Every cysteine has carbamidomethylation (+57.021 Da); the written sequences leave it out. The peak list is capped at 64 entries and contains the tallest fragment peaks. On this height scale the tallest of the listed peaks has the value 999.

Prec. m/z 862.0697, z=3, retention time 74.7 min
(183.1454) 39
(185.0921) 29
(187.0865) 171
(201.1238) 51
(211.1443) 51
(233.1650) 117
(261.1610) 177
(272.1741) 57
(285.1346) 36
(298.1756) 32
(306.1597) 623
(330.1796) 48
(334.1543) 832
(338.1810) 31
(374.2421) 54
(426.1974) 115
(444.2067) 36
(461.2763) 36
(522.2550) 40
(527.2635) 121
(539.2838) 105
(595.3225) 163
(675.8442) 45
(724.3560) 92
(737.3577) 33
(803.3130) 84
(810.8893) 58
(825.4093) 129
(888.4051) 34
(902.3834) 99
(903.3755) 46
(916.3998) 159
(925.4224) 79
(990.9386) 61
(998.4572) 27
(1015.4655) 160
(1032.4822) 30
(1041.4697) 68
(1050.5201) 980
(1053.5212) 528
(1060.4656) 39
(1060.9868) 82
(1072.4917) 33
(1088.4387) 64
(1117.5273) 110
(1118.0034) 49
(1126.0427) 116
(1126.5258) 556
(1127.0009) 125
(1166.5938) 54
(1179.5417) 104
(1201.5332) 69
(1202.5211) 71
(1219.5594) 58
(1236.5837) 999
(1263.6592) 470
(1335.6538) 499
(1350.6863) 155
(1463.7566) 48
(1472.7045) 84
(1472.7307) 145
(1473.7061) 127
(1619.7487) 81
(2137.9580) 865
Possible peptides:
1. FWLGTMNDFHVGEPQTEGSLYR [high, 99%]
PTMs: none | Elemental formula: C117H166N30O35S | Monoisotopic mass: 2583.1853 Da | Measured neutral mass: 2583.187 Da | Stretches of unproven order: F1-W2, G4-F9, G12-E13, P14-Q15, G18-L20, Y21-R22
Peaks accounted for: 201.1238 is int SL | 285.1346 is int FH | 306.1597 is a2 | 334.1543 is b2 | 338.1810 is y2 | 595.3225 is y5 | 724.3560 is y6 | 825.4093 is y7 | 1050.5201 is y9 | 1060.4656 is y19-H2O^2 | 1219.5594 is y11-NH3 | 1236.5837 is y11 | 1335.6538 is y12 | 1472.7045 is y13 | 1473.7061 is y13 isotope | 2137.9580 is y19

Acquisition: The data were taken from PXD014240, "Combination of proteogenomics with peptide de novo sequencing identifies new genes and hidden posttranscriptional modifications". Sampled organism(s): Sordaria macrospora. The sample: strain: R19027 (wild type); genotype: wild type; genome: PRJNA391581; material: mycelium; time: 7 days; medium: BMM liquid medium; method: trypsin digestion, pH 8. Proteolysis: trypsin.